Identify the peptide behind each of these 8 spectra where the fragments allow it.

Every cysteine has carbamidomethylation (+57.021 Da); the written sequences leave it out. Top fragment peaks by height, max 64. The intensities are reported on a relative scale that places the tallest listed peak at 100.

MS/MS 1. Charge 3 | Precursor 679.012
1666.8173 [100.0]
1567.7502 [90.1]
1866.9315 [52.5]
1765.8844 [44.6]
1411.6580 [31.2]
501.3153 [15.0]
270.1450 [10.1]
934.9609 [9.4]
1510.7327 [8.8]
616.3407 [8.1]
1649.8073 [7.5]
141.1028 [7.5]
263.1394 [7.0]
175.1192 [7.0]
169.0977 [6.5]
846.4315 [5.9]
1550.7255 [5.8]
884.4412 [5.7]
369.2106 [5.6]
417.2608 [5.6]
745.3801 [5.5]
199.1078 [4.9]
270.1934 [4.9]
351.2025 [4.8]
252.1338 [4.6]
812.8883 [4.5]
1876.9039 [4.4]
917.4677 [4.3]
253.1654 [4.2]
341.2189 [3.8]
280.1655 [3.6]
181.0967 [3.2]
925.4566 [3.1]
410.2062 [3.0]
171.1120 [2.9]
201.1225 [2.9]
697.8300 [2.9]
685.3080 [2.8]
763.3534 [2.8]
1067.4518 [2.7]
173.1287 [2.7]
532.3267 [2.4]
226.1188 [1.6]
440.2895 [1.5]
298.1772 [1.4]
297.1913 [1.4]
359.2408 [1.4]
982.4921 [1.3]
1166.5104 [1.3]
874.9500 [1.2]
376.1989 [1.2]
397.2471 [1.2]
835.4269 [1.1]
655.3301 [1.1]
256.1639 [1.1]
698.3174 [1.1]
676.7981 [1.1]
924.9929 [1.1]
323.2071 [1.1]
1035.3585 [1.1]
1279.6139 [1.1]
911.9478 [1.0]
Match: no confident match

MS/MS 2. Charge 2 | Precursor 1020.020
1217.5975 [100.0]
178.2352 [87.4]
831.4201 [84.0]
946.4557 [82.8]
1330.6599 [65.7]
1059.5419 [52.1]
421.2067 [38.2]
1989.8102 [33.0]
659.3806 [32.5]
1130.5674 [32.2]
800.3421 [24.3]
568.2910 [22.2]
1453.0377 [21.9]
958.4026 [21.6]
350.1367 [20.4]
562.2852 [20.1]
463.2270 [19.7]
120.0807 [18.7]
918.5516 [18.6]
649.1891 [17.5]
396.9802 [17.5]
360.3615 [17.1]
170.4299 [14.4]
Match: FSDVFLISALN(+0.98)GDGVQDIK
Confidence: probable
Close rivals: n/a
Annotation:
659.3806: y6
831.4201: y8
946.4557: y9
1059.5419: y10
1130.5674: y11
1217.5975: y12
1330.6599: y13
350.1367: b3
120.0807: F immonium

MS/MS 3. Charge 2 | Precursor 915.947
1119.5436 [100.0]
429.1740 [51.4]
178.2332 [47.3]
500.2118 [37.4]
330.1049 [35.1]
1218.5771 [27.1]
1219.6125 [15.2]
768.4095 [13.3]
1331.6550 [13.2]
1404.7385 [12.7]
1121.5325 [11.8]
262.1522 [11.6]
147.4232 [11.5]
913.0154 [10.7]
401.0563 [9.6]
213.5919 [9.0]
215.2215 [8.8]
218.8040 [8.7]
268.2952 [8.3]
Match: (+43.01)-GDNVAIVGQIDESIDSR
Confidence: uncertain
Close rivals: n/a
Annotation:
262.1522: y2
1119.5436: y10
330.1049: b3
429.1740: b4
500.2118: b5

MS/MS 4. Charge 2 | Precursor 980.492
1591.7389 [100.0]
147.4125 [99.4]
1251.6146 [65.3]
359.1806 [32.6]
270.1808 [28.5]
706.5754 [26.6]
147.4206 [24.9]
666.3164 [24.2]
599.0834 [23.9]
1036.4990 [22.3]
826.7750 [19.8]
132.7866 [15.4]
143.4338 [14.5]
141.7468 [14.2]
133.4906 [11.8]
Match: VLGVGPDASQQEITSTW(+15.99)R
Confidence: outside chance
Close rivals: n/a
Annotation:
666.3164: y5
1036.4990: y8
1251.6146: y10
1591.7389: y14
270.1808: b3
359.1806: y2-H2O

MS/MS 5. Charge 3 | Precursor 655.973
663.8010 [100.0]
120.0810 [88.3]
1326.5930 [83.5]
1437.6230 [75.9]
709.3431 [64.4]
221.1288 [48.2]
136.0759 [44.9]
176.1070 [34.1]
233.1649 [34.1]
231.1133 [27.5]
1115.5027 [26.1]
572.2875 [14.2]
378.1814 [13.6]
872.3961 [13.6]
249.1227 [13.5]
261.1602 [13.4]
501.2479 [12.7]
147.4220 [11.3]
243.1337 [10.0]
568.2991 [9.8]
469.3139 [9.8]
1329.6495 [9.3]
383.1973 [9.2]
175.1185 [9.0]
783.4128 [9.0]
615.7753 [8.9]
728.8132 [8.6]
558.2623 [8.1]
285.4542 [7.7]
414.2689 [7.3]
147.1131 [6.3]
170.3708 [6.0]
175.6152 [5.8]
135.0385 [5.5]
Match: FTFLEPDNQYHAYYR via the M+2 peak
Confidence: secure
Close rivals: n/a
Annotation:
175.1185: y1
501.2479: y3
572.2875: y4
709.3431: y5
872.3961: y6
1326.5930: y10
663.8010: y10^2
249.1227: b2
1437.6230: y11-H2O
231.1133: b2-H2O
378.1814: b3-H2O
221.1288: a2
233.1649: int(FL-CO)
243.1337: int(LE)
261.1602: int(FL)
120.0810: F immonium
136.0759: Y immonium

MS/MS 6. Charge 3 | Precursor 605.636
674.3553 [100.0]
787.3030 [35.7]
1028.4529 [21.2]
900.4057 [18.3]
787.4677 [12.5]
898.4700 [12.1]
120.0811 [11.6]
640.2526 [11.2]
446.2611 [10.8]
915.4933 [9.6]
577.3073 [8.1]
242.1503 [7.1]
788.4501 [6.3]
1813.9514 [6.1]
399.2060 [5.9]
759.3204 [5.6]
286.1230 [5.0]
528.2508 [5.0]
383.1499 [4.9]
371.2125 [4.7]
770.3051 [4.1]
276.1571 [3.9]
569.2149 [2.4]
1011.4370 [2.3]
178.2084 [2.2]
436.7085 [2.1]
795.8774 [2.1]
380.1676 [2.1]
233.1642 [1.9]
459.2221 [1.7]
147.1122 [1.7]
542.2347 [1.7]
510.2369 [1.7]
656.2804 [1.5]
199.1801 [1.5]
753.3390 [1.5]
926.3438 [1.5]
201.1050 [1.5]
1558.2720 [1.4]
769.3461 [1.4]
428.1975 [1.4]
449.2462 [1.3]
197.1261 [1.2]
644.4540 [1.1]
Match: MNHN(+0.98)AAFLQLPMGLEK
Confidence: probable
Close rivals: MN(+0.98)HNAAFLQLPMGLEK (outside chance)
Annotation (best match):
147.1122: y1
276.1571: y2
446.2611: y4
577.3073: y5
674.3553: y6
915.4933: y8
383.1499: b3
569.2149: b5
640.2526: b6
900.4057: b8
898.4700: y8-NH3
449.2462: y8-H2O^2
1011.4370: b9-NH3
242.1503: int(LQ)
286.1230: int(PMG)
399.2060: int(LPMG)
528.2508: int(PMGLE)
120.0811: F immonium

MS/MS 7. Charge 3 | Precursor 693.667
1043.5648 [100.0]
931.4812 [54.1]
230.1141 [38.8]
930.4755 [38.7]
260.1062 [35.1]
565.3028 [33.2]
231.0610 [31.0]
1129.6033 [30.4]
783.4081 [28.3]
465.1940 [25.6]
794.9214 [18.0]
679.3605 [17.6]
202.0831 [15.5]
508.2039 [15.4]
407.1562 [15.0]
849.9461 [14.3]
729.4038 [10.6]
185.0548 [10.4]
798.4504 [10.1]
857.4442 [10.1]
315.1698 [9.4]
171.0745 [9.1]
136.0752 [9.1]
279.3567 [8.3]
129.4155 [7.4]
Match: DDMQMVSNIIFSHNQVAK via the M+2 peak
Confidence: probable
Close rivals: n/a
Annotation:
783.4081: y7
930.4755: y8
1043.5648: y9
679.3605: y12^2
231.0610: b2
849.9461: y15-NH3^2
931.4812: y8 iso1

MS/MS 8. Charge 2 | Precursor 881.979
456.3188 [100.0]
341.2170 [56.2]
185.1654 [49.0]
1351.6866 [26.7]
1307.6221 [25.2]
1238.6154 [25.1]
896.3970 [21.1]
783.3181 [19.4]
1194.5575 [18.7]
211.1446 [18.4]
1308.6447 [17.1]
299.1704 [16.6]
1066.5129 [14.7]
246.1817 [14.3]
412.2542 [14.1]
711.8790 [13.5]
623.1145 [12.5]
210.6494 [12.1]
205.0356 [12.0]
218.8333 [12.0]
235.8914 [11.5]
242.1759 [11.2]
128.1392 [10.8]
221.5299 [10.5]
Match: LVQALCN(+0.98)EHQIPLVK
Confidence: probable
Close rivals: LVQALCNEHQ(+0.98)IPLVK (outside chance)
Annotation (best match):
246.1817: y2
456.3188: y4
1238.6154: y10
1351.6866: y11
711.8790: y12^2
341.2170: b3
412.2542: b4
1066.5129: b9
1194.5575: b10
1307.6221: b11
185.1654: a2
211.1446: int(IP)
299.1704: int(VQA)

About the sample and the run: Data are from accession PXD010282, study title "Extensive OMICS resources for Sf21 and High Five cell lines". Species in the dataset: Spodoptera frugiperda and Trichoplusia ni. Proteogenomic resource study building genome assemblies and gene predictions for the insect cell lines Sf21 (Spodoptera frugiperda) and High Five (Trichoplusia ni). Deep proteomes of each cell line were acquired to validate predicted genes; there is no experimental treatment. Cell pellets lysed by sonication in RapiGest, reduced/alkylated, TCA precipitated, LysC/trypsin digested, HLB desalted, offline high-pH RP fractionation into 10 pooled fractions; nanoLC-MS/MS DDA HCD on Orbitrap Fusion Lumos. Enzyme: trypsin. Charge deconvolution was applied to those fragments whose charge was readable.